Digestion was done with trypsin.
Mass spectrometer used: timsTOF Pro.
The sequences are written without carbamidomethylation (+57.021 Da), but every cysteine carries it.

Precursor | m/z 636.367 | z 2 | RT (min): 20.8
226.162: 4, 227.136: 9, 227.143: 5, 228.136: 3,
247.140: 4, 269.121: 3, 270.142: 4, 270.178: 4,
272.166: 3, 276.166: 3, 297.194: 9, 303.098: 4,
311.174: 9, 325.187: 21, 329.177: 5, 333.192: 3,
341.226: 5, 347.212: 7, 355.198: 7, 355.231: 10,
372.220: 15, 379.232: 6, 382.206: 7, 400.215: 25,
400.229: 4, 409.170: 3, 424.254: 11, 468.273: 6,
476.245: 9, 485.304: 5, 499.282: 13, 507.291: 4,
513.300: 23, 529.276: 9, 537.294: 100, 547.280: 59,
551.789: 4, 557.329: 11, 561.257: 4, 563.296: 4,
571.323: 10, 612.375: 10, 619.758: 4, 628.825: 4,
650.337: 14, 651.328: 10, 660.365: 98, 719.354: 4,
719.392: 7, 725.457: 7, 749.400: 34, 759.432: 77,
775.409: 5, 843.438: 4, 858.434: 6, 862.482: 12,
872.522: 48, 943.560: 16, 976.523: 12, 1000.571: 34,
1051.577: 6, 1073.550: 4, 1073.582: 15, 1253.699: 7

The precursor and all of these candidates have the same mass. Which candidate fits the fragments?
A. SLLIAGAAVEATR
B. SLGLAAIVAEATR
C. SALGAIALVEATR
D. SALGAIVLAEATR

The answer is D, SALGAIVLAEATR. Matched b and y ions by option: 2 for A, 6 for B, 11 for C and 15 for D.

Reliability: very strong
Ion assignments: 272.166 -> b3, 276.166 -> y2, 311.174 -> b4-H2O, 329.177 -> b4, 355.231 -> int. LGAI, 372.220 -> a5, 382.206 -> b5-H2O, 400.215 -> b5, 476.245 -> y4, 485.304 -> a6, 513.300 -> b6, 529.276 -> y5-H2O, 547.280 -> y5, 557.329 -> y11++, 612.375 -> b7, 660.365 -> y6, 725.457 -> b8, 759.432 -> y7, 872.522 -> y8, 943.560 -> y9, 1000.571 -> y10